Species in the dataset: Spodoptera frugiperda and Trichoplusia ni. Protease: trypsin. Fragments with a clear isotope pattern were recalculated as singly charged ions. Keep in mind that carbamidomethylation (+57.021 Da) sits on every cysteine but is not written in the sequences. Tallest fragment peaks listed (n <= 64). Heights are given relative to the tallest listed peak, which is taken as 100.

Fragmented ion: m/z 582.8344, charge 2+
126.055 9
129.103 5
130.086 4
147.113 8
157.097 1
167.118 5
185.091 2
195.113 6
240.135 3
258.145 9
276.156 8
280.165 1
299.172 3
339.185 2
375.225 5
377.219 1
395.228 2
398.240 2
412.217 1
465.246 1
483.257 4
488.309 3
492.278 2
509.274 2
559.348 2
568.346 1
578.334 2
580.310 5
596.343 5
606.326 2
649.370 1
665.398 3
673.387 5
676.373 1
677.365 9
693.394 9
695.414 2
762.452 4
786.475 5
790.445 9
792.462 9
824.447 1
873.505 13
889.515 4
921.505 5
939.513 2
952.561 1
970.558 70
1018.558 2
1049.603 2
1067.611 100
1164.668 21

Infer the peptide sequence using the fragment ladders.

The 2+ precursor ion, m/z 582.8344, has neutral mass 1163.654 Da.

y series, C-terminal residue first, counted from water plus a proton (19.018):
y1 147.113: +128.095 = K
y2 276.156: +129.043 = E
y3 375.225: +99.069 = V
y4 488.309: +113.084 = L/I
y5 559.348: +71.039 = A
y6 673.387: +114.039 = N
y7 786.475: +113.088 = L/I
y8 873.505: +87.030 = S
y9 970.558: +97.053 = P
y10 1067.611: +97.053 = P
Last y -> MH+ (whole peptide): 97.05 = P

b series (read from the N-terminus; start 1.007, a proton):
b2 195.113: +194.106 = a mass that would fit P + P
b 492.278: +297.165 = residues left unassigned
b 606.326: +114.048 = N
b 677.365: +71.039 = A
b 790.445: +113.080 = L/I
b 889.515: +99.070 = V
b 1018.558: +129.043 = E
From the last b ion to the whole peptide (MH+ - H2O): 128.09 = K

matched_peptide = PPPSINALVEK; calculated_mass = 1163.655 Da. The ladders do not distinguish L from I.

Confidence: 99%
Identified fragments: 1067.611 y10+; 970.558 y9+; 1164.668 precursor+; 873.505 y8+; 677.365 b7+; 790.445 b8+; 258.145 y2-H2O+; 276.156 y2+; 147.113 y1+; 195.113 b2+; 580.310 internal PPSINA; 596.343 internal PSINAL; 375.225 y3+; 673.387 y6+; 129.103 y1-H2O+; 167.118 a2+; 786.475 y7+; 130.086 y1-NH3+; 889.515 b9+; 762.452 a8+; 483.257 internal PSINA; 299.172 internal INA; 488.309 y4+; 1018.558 b10+; 1049.603 y10-H2O+; 395.228 internal PPSI; 492.278 b5+; 185.091 internal PS; 606.326 b6+; 509.274 internal PPSIN; 559.348 y5+; 578.334 a6+; 398.240 internal NALV; 412.217 internal PSIN; 649.370 a7+; 157.097 internal PS-CO